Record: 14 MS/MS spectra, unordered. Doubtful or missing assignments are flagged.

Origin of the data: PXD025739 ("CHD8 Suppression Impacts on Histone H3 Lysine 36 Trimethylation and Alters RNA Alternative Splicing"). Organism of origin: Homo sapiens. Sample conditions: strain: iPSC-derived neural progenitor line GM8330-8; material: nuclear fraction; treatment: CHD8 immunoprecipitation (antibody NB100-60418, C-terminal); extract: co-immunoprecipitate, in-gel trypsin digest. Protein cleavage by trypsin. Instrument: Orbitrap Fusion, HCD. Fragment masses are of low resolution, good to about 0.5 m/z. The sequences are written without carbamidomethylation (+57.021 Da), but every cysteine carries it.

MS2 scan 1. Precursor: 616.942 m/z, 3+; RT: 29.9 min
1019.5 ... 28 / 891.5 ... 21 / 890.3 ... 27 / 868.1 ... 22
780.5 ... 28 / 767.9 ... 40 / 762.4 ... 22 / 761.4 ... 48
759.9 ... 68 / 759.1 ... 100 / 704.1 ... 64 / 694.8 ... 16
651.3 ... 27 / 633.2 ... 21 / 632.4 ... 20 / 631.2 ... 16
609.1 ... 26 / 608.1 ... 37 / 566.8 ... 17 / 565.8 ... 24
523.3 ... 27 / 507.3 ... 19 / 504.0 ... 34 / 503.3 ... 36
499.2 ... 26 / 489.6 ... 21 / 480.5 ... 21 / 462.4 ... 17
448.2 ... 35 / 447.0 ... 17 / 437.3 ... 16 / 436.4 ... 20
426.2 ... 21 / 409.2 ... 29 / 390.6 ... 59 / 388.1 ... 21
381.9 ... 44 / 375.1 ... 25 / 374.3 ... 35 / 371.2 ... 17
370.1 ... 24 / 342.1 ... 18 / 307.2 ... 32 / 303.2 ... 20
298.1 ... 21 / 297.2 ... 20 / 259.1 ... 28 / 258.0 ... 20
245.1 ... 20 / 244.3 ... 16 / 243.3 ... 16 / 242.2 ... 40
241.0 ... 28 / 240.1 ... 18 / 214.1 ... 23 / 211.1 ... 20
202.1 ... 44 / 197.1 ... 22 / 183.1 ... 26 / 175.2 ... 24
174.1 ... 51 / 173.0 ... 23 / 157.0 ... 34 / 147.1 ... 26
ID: NSLQEQ[Deamidated]Q[Deamidated]EEEEEARK - moderate / NSLQ[Deamidated]EQ[Deamidated]QEEEEEARK - very low / NSLQ[Deamidated]EQQ[Deamidated]EEEEEARK - very low
Localization is not certain.
Marked peaks (first sequence):
y11²⁺ 704.1
a2 174.1
y6 761.4
b2 202.1
y12²⁺ 767.9
y4 503.3
y3 374.3
y8 1019.5
y7 890.3
y1 147.1
y6 iso1 762.4
y14²⁺ 868.1
b3-NH3 298.1
b4-NH3 426.2
b8²⁺ 480.5
y2 303.2
b3-H2O 297.2
y5 632.4

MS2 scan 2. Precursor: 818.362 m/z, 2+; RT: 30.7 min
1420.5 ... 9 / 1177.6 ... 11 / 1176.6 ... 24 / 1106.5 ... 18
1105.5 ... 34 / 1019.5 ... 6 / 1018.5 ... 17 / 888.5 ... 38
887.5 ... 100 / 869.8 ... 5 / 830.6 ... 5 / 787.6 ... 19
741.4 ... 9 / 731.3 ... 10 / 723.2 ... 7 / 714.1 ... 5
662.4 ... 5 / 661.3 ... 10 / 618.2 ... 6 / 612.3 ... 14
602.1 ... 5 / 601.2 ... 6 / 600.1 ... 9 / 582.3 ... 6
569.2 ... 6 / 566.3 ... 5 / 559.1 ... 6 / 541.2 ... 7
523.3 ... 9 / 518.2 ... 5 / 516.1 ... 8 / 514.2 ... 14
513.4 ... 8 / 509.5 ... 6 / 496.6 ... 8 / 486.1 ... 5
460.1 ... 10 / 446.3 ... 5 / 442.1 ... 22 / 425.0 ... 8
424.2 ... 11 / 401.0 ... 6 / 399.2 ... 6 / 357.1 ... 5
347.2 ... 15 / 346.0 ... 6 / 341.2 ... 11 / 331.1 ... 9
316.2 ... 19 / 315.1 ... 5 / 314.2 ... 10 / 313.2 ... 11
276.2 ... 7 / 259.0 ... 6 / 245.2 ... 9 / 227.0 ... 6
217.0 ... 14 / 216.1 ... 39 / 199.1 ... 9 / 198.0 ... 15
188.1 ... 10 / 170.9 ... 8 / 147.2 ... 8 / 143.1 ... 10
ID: NTDQ[Deamidated]ASMPENTVAQ[Deamidated]K - very high
Elemental formula: C65H106N18O29S | Calculated mass: 1634.7094 Da | Stretches of unproven order: N1-T2, P8-E9, N10-T11
Marked peaks:
y8 887.5
b2 216.1
y8 iso1 888.5
y10 1105.5
y11 1176.6
b4-H2O 442.1
y10 iso1 1106.5
y9 1018.5
b2-H2O 198.0
y3 347.2
b5-NH3 514.2
y11 iso1 1177.6
b3-H2O 313.2
b4 460.1
a2 188.1
y6 661.3
b7-H2O 731.3
b3 331.1
y13 1420.5
b6-H2O 600.1
y1 147.2
y2 276.2
y9 iso1 1019.5
b6 618.2
y2-NH3 259.0
y4 446.3
y6 iso1 662.4

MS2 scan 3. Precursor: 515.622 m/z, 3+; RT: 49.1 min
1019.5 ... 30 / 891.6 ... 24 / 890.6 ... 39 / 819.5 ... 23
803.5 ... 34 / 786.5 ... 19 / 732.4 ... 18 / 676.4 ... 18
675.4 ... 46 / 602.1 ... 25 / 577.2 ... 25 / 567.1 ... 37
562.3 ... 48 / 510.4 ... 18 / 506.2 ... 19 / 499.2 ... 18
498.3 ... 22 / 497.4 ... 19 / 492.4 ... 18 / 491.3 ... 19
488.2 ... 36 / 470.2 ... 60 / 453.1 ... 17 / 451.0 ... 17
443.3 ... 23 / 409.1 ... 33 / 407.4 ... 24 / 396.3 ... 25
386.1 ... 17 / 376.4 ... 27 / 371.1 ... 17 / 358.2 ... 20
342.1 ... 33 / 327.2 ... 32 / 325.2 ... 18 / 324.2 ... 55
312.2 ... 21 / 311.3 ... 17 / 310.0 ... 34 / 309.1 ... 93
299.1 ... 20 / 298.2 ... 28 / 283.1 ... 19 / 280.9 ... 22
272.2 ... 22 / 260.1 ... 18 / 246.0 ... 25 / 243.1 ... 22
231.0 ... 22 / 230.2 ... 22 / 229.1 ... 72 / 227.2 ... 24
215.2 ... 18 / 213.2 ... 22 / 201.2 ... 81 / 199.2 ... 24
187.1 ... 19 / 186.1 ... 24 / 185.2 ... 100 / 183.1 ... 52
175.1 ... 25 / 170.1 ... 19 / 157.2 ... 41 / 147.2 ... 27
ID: Q[Deamidated]VLALQ[Deamidated]SQLADTKK - moderate / Q[Deamidated]VLALQSQ[Deamidated]LADTKK - very low
Localization is not certain.
Marked peaks (first sequence):
a2 201.2
b2 229.1
b3-H2O 324.2
y5 562.3
y6 675.4
y8 890.6
y10²⁺ 567.1
y7 803.5
b3 342.1
y9 1019.5
y1 147.2
y3 376.4
b4-NH3 396.3
y8 iso1 891.6
y4 491.3
y9²⁺ 510.4
y6 iso1 676.4

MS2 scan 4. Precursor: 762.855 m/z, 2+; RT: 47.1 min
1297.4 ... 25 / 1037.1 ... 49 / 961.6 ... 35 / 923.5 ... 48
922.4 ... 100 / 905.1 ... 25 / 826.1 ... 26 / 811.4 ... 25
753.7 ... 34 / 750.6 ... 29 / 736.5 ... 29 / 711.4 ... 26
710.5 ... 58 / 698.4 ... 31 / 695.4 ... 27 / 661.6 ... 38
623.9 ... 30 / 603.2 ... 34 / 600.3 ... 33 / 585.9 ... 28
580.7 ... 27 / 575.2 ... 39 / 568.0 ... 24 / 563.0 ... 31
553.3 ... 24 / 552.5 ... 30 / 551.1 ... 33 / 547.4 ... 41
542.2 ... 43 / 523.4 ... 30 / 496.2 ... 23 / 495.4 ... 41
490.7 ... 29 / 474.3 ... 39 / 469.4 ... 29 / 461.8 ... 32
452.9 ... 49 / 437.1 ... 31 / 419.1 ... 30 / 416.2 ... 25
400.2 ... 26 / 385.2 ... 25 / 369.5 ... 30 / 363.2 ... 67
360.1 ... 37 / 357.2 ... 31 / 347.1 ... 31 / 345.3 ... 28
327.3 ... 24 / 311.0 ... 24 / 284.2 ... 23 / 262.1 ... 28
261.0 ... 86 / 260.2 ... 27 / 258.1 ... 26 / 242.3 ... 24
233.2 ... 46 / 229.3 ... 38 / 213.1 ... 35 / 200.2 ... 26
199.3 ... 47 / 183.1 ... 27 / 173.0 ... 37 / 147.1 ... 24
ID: MEVENPN[Deamidated]YALTSR - high
Elemental formula: C64H101N17O24S | Calculated mass: 1523.6926 Da | Stretches of unproven order: M1-E2, E4-N5, P6-N7, A9-L10, T11-R13
Marked peaks:
y8 922.4
b2 261.0
y3 363.2
y6 710.5
y8 iso1 923.5
a2 233.2
y5 547.4
b3 360.1
b5 603.2
p-H2O²⁺ 753.7
y8²⁺ 461.8
y3-H2O 345.3
y6 iso1 711.4

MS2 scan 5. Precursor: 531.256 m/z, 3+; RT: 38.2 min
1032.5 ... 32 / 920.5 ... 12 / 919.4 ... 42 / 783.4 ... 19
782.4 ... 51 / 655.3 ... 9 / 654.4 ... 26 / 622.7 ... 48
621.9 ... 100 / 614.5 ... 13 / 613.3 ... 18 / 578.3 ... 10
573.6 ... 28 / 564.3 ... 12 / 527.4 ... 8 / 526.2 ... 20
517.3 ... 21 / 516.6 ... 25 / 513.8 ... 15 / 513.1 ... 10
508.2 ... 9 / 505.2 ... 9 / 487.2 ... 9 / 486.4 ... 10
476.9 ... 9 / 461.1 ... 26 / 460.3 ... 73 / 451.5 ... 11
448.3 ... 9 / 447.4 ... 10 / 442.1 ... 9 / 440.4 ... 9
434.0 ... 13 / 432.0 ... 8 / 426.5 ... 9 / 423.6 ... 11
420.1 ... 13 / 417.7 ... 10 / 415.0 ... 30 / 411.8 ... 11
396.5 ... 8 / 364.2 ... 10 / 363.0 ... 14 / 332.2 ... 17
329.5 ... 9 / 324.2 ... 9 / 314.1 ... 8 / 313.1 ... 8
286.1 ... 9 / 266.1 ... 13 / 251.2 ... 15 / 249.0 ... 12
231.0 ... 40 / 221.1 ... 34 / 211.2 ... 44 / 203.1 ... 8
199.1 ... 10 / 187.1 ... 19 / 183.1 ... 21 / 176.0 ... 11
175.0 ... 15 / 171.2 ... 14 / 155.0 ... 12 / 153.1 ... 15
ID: no confident match

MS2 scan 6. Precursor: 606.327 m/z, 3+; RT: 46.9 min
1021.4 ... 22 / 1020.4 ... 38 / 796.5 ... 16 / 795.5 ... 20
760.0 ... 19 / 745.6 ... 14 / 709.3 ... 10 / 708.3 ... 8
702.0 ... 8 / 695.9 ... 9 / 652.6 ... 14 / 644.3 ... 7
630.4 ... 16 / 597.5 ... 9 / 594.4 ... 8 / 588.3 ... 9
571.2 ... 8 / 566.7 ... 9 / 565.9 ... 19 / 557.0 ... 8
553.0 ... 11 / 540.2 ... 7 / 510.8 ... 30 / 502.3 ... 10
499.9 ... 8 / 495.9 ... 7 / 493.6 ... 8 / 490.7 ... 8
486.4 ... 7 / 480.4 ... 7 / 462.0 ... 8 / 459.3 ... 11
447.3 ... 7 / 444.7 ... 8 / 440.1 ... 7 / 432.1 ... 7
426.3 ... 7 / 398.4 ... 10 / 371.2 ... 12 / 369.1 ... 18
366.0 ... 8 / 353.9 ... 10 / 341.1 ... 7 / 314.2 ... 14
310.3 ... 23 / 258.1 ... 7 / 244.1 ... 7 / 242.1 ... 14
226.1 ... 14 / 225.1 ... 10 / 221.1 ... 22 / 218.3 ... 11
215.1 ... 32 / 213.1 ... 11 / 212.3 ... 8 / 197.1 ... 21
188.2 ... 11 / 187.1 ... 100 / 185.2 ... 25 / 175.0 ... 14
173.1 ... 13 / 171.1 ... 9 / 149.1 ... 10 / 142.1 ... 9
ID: ITLVLQQ[Deamidated]PQSGGPQGHR - low / ITLVLQ[Deamidated]QPQSGGPQGHR - low / ITLVLQQPQ[Deamidated]SGGPQGHR - very low
Localization is not certain.
Marked peaks (first sequence):
a2 187.1
y10 1020.4
b2 215.1
y10²⁺ 510.8
y3²⁺ 185.2
y10 iso1 1021.4
b2-H2O 197.1
y3 369.1
y12-H2O²⁺ 630.4
y1 175.0
y14²⁺ 745.6
y8²⁺ 398.4
y13²⁺ 695.9
y7 708.3
y5 594.4
b5 540.2

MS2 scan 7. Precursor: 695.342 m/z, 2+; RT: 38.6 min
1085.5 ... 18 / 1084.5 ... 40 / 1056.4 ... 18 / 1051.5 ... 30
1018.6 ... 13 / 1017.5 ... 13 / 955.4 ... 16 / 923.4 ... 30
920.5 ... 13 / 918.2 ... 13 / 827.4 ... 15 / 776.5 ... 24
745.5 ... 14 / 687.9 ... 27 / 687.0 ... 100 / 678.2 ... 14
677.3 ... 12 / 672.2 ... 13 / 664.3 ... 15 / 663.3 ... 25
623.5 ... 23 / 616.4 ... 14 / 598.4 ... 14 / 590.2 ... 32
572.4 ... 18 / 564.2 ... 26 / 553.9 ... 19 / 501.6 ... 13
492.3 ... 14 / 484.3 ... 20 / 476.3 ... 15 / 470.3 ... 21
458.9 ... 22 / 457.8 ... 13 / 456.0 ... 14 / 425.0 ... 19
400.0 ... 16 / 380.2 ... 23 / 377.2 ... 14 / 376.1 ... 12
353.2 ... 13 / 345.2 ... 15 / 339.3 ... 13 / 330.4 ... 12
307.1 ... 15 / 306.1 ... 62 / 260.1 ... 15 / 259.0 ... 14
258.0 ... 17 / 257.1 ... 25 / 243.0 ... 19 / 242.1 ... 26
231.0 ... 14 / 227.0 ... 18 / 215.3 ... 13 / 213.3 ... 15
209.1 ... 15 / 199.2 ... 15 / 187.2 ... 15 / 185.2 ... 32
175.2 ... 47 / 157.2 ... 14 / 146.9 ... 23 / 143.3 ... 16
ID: RALEQQ[Deamidated]VEEMR - high / RALEQ[Deamidated]QVEEMR - very low
Localization is not certain.
Elemental formula: C56H96N18O21S | Calculated mass: 1388.6718 Da | Stretches of unproven order: R1-E4
Marked peaks (first sequence):
y2 306.1
y1 175.2
b9 1084.5
y4 564.2
y5 663.3
b4 470.3
b9 iso1 1085.5
y1-H2O 157.2
b5 598.4
y7 920.5

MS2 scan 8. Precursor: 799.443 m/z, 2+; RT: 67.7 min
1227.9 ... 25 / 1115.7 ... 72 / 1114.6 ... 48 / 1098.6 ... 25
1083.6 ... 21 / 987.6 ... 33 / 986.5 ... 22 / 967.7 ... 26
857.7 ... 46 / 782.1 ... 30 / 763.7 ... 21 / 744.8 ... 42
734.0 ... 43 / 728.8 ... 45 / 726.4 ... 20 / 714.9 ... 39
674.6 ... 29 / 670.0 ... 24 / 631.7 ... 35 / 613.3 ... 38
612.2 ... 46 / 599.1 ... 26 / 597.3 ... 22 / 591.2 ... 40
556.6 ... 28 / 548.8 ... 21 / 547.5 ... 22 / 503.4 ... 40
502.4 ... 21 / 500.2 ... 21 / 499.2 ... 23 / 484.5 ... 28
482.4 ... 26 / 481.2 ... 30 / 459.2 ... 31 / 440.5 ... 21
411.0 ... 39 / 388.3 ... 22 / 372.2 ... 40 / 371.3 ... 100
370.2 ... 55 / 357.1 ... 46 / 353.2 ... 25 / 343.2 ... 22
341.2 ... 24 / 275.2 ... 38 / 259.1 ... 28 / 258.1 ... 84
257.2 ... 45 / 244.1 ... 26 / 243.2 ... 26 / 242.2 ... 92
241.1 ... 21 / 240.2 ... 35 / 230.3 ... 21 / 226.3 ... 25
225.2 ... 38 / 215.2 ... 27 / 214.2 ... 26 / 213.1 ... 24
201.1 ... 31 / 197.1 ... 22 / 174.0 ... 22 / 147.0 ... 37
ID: IQQ[Deamidated]LQEILQDLQK - low / IQQLQ[Deamidated]EILQDLQK - very low / IQ[Deamidated]QLQEILQDLQK - very low
Localization is not certain.
Marked peaks (first sequence):
b3 371.3
b2 242.2
y9 1114.6
y7 857.7
b5 612.2
y2-H2O 257.2
y6 744.8
y4 503.4
y2 275.2
b2-NH3 225.2
y1 147.0
b4 484.5
a2 214.2
b8 967.7
y10 1227.9
b3-H2O 353.2
y8 986.5
y3 388.3
a3 343.2
y6-H2O 726.4

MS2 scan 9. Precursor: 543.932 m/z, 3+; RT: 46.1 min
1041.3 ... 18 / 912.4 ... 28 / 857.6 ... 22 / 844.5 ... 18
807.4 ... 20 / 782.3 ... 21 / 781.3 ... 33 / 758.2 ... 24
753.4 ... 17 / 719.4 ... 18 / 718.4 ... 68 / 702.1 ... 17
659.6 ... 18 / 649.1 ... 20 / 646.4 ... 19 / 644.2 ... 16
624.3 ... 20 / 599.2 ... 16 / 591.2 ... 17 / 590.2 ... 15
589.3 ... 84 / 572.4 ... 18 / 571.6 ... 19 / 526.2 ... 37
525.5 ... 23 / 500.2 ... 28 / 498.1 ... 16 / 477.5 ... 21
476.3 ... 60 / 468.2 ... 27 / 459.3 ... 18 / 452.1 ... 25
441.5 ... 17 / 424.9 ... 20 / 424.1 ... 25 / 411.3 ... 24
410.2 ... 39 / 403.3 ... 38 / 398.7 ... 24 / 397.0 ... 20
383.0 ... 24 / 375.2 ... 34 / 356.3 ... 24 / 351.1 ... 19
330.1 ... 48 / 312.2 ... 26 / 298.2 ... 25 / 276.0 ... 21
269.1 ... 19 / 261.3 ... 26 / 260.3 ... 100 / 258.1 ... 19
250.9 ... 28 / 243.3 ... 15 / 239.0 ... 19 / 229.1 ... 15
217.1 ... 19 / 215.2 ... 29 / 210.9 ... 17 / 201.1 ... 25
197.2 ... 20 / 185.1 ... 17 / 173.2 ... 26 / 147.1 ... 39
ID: AQ[Deamidated]LHDTNMELTDLK - high
Elemental formula: C68H112N18O26S | Calculated mass: 1628.7716 Da | Stretches of unproven order: A1-Q2, L3-N7
Marked peaks:
y2 260.3
y5 589.3
y6 718.4
y4 476.3
y1 147.1
y3 375.2
b7 781.3
b8 912.4
b2 201.1
b7 iso1 782.3
y4-NH3 459.3
y6 iso1 719.4
y5 iso1 590.2

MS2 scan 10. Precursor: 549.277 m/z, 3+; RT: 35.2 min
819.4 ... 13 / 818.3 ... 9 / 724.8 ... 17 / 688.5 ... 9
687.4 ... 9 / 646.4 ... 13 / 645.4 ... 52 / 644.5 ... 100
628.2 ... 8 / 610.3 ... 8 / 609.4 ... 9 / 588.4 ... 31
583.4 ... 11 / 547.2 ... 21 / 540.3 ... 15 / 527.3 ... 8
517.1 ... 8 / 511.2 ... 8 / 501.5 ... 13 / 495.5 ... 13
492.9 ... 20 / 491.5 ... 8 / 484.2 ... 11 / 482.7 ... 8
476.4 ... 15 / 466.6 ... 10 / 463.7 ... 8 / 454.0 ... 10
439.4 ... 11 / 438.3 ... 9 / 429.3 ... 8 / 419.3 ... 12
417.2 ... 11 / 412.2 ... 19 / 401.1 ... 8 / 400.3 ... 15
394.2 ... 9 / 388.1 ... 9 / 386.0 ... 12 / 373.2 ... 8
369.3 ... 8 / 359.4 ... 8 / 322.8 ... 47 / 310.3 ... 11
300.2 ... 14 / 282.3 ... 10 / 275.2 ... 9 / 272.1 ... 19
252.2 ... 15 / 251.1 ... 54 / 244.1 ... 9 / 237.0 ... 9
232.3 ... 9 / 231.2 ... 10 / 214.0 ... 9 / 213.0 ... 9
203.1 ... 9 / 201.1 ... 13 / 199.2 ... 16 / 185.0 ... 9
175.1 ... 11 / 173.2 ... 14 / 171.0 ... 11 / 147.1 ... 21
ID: TPTQ[Deamidated]TN[Deamidated]GSNVPFKPR - moderate / TPTQTN[Deamidated]GSN[Deamidated]VPFKPR - very low / TPTQ[Deamidated]TNGSN[Deamidated]VPFKPR - very low
Localization is not certain.
Marked peaks (first sequence):
y5 644.5
y5²⁺ 322.8
b4-NH3 412.2
b2 199.2
y3 400.3
b3 300.2
y9²⁺ 501.5
y1 175.1
y11²⁺ 609.4
b4 or y7²⁺ 429.3
b6-NH3 628.2
y8-H2O²⁺ 463.7

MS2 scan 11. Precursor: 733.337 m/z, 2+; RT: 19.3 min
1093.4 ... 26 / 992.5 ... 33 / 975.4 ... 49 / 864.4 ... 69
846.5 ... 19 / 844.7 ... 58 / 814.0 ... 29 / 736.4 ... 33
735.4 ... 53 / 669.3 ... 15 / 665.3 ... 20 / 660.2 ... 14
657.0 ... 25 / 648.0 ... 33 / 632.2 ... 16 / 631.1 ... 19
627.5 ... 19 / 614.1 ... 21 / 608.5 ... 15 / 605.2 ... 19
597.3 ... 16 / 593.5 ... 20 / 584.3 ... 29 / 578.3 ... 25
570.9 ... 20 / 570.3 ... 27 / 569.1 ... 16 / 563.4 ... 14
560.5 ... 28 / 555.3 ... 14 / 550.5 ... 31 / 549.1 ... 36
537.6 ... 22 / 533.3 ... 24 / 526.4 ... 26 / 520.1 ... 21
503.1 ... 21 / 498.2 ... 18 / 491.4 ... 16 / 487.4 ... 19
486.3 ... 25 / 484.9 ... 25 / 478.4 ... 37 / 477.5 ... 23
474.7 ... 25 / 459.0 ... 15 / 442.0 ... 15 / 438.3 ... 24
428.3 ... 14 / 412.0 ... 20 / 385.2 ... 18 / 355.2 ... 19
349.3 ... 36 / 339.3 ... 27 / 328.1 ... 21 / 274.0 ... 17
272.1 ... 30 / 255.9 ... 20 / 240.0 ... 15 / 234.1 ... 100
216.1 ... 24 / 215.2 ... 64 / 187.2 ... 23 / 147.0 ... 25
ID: VDGTTQQ[Deamidated]SGIEN[Deamidated]SK - very high
Elemental formula: C58H96N16O28 | Calculated mass: 1464.6580 Da | Stretches of unproven order: V1-D2, G9-I10
Marked peaks:
y2 234.1
y8 864.4
b2 215.2
y7 735.4
y4 478.4
y3 349.3
y9 992.5
y7 iso1 736.4
y6 648.0
b3 272.1
b6-H2O 584.3
y10 1093.4
y1 147.0
a2 187.2
b4-H2O 355.2

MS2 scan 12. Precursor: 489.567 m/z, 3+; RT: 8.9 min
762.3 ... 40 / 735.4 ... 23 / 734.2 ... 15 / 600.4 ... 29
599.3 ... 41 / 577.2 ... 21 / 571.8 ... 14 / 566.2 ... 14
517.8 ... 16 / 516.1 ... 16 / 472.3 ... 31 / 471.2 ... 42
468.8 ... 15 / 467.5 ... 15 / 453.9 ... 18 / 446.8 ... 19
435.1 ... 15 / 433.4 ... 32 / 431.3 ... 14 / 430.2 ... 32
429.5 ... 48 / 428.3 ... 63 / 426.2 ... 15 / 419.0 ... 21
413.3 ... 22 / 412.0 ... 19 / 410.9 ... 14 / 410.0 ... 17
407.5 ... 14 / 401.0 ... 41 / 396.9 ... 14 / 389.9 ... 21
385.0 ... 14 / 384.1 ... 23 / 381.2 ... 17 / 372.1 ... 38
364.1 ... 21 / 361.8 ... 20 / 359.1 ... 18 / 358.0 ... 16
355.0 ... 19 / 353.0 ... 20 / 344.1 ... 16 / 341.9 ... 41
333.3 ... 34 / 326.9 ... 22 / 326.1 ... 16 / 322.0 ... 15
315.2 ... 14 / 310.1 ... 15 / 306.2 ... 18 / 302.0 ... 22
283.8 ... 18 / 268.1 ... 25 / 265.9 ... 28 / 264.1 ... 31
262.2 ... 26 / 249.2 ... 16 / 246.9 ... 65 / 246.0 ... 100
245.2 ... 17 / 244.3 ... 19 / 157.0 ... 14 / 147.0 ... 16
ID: RNAEQYKDQ[Deamidated]ADK - very high
Elemental formula: C60H95N19O24 | Calculated mass: 1465.6797 Da | Stretches of unproven order: R1-E4, D8-Q9
Marked peaks:
b4 471.2
b5 599.3
b6 762.3
y3 333.3
y2 262.2
y5 577.2
y1 147.0

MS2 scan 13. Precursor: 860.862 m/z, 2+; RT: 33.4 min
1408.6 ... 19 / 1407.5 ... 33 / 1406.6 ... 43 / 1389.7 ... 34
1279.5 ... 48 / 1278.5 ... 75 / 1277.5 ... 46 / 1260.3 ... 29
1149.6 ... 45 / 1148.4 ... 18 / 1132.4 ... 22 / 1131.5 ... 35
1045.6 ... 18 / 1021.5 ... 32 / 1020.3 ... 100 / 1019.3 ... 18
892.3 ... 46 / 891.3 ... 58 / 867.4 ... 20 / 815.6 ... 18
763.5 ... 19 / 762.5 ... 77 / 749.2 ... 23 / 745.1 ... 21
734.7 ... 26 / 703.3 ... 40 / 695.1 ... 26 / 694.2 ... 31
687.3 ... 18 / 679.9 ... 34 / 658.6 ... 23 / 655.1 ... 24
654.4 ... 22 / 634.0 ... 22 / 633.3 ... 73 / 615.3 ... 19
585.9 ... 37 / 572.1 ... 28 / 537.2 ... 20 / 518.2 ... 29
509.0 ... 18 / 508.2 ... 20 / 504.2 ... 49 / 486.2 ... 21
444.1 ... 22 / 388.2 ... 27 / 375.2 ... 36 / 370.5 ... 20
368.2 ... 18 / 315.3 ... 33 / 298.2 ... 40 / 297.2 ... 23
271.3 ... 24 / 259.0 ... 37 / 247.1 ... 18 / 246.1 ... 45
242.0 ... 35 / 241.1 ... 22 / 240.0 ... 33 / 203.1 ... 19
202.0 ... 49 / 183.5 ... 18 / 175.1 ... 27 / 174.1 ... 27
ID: NSLQEQ[Deamidated]Q[Deamidated]EEEEEAR - low / NSLQ[Deamidated]EQQ[Deamidated]EEEEEAR - very low / NSLQ[Deamidated]EQ[Deamidated]QEEEEEAR - very low
Localization is not certain.
Marked peaks (first sequence):
y8 1020.3
y6 762.5
y10 1278.5
y5 633.3
y7 891.3
y4 504.2
b2 202.0
y10 iso1 1279.5
y2 246.1
y9 1149.6
y11 1406.6
b3-NH3 298.2
y3 375.2
y11 iso1 1407.5
b3 315.3
b5 572.1
y1 175.1
a2 174.1
b3-H2O 297.2
y4-H2O 486.2
y6 iso1 763.5
y5-H2O 615.3

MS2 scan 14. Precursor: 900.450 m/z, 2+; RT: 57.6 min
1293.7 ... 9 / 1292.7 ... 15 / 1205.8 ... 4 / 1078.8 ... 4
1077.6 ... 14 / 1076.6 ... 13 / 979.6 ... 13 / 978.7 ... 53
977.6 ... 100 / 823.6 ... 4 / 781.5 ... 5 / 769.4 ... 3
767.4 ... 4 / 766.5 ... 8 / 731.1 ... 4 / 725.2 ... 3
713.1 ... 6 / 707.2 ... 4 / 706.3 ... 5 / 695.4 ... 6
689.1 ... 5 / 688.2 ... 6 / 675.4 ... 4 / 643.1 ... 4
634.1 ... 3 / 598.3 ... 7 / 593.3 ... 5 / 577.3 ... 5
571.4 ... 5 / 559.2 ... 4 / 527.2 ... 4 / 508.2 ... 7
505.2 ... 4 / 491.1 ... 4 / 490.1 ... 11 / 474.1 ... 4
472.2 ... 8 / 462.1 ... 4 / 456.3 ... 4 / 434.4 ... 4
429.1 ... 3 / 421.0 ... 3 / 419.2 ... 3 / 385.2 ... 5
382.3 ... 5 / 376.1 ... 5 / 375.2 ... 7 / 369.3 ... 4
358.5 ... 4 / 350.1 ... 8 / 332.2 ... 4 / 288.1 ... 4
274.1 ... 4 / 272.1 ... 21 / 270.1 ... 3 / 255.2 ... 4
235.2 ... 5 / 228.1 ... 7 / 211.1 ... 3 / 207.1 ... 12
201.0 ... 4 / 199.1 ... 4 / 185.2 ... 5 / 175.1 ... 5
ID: SFDSASQ[Deamidated]VPNPAAAAIPR - very high
Elemental formula: C78H122N22O27 | Calculated mass: 1798.8850 Da | Stretches of unproven order: S1-F2, S4-A5, S6-Q7, P9-N10, P11-A12
Marked peaks:
y10 977.6
y10 iso1 978.7
y2 272.1
y13 1292.7
y11 1076.6
a2 207.1
b5-H2O 490.1
y13 iso1 1293.7
y8 766.5
b3 350.1
y6 598.3
b5 508.2
b2 235.2
y1 175.1
b7-H2O 706.3
y3 385.2
b6-H2O 577.3
y8 iso1 767.4
b3-H2O 332.2
y5 527.2
y2-NH3 255.2
y4 456.3
b4-H2O 419.2